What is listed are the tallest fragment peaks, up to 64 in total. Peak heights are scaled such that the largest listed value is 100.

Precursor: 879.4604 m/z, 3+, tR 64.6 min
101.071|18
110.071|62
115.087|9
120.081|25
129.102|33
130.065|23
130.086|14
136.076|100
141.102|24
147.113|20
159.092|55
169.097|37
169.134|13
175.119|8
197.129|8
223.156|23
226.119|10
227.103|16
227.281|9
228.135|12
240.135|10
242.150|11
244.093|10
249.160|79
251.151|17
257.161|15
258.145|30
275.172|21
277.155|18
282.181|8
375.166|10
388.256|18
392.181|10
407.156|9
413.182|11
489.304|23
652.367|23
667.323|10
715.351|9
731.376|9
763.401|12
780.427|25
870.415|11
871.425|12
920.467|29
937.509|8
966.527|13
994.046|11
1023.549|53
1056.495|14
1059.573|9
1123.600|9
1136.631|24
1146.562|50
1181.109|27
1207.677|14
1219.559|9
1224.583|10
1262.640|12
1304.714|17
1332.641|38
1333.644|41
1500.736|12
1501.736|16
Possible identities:
1) IYDQMLRPEWPALGSVQYTIQK	99%
Elemental formula: C121H186N30O34S
Error: +4.7 ppm
Matched intensity: 72%
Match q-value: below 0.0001
Interpreted peaks:
y(1) 147.113
y(2) 275.172
y(3) 388.256
y(4) 489.304
y(5) 652.367
y(6) 780.427
y(8) 966.527
y(9) 1023.549
y(10) 1136.631
y(11) 1207.677
y(12) 1304.714
b(2) 277.155
b(3) 392.181
b(7) 920.467
b(9) 1146.562
b(10) 1332.641
b(11)++ 715.351
b(12) 1500.736
y(1)-H2O 129.102
y(1)-NH3 130.086
y(2)-H2O 257.161
y(2)-NH3 258.145
y(6)-NH3 763.401
a(2) 249.160
int. PA-CO 141.102
int. PA 169.097
int. PE 227.103
int. VQ 228.135
int. IQ 242.150
int. DQ 244.093
int. PAL 282.181
int. YDQ 407.156
int. PEW 413.182
imm(Q) 101.071
imm(Y) 136.076
imm(W) 159.092
b(10) isotope 1333.644
b(12) isotope 1501.736

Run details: Digestion of the proteins employed trypsin. Fragmented using HCD.